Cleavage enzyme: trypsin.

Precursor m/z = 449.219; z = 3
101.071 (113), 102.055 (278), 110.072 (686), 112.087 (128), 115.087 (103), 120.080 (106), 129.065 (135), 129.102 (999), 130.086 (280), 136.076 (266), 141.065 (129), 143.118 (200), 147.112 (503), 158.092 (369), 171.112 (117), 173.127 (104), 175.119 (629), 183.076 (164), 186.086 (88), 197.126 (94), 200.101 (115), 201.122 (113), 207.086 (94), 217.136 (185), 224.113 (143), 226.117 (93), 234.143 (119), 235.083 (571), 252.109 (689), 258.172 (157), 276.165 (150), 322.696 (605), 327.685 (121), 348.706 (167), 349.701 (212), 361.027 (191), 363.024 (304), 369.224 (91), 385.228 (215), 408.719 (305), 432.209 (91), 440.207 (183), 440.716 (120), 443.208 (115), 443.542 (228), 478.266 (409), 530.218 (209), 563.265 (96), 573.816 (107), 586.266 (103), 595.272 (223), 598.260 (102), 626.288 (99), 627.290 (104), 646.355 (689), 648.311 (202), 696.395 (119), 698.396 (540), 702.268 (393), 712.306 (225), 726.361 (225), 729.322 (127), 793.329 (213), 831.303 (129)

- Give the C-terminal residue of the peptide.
  Arginine, written R.

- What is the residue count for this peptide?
  A total of 11 residues.

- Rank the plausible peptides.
  REEDGDELARR (prob. 99%)

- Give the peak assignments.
  102.055: imm E; 112.087: imm R-NH3; 158.092: y(1)-NH3; 175.119: y(1); 258.172: y(4)(2+); 322.696: y(5)(2+); 385.228: y(3)-NH3; 408.719: y(7)(2+); 443.208: p-H2O(3+); 443.542: p-NH3(3+); 530.218: b(4); 586.266: b(10)(2+); 595.272: y(10)(2+); 702.268: b(6); 831.303: b(7)

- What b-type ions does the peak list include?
  b4, b6, b7 and b10.

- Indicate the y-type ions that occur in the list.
  y1, y4, y5, y7 and y10.

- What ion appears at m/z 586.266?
  m/z 586.266: b(10)(2+), the first 10 residues (REEDGDELAR), charge 2+.

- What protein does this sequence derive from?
  Oxygen-dependent coproporphyrinogen-III oxidase, mitochondrial (Cpox, P36552), residues 105 to 115.